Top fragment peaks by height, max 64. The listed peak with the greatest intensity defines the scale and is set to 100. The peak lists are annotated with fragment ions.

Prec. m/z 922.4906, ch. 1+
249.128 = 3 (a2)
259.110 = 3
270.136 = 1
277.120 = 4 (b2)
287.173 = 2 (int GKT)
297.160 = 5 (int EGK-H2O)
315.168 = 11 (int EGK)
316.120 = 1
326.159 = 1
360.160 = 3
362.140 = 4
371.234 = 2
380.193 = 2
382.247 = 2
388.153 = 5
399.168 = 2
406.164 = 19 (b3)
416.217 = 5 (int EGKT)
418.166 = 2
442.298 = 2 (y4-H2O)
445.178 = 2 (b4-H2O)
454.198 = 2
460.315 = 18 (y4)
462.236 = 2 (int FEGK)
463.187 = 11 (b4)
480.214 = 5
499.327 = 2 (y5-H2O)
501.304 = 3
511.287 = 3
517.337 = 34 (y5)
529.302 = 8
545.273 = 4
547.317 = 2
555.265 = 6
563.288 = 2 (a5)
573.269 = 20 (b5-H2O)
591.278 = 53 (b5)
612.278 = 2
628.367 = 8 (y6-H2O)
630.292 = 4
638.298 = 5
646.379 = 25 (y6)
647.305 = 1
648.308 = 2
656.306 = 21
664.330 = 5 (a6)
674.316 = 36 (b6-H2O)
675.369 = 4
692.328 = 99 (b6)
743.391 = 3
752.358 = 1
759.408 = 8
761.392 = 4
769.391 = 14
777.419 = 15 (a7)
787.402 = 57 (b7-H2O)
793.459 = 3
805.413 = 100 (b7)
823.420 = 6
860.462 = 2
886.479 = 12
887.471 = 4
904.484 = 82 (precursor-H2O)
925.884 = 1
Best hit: EFEGKTLV (firm)
Modified residues: none
Elemental formula: C42H67N9O14
Matched intensity: 80%
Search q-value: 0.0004
Order not shown by the fragments: E1-F2

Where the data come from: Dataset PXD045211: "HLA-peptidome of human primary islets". Sample from Homo sapiens. The study asks how interferon-alpha changes the HLA class I peptide repertoire presented by pancreatic beta cells, relevant to type 1 diabetes. This dataset holds the validation arm: HLA-I-bound peptides eluted from untreated primary human islet preparations from two non-diabetic donors, each injected twice. There was no protease digestion in this experiment. The mass spectrometer was timsTOF SCP.